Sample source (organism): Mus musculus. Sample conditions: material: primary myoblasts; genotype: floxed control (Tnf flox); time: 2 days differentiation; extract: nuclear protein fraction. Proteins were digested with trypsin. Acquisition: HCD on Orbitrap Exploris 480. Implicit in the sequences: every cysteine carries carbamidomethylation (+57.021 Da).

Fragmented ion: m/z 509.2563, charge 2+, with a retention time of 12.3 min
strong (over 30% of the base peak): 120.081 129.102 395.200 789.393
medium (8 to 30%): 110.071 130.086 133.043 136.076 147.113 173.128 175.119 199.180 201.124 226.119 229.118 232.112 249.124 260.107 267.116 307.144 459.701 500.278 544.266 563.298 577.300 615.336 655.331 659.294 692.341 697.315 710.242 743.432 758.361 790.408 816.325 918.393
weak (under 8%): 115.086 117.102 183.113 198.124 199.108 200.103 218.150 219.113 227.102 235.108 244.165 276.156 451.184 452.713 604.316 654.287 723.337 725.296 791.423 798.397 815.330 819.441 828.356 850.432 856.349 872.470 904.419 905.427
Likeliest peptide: LDPEEMKR, 99%
Calculated mass: 1016.4961 Da
Precursor error: +1.9 ppm
Matched intensity: 29%
Bonds covered: 5 of 7
Residues the ladder does not order: E5-K7
Fragment annotation:
y1+: 175.119
y4+: 563.298
y5+: 692.341
y6+: 789.393
y6++: 395.200
y7+: 904.419
y7++: 452.713
b2+: 229.118
a2+: 201.124
y7+ isotope: 905.427
Probably co-isolated: VCVDTHMR/2 at m/z 509.24, with b2+ 260.107, y4+ 544.266, y5+ 659.294, y6+ 758.361, y7+ 918.393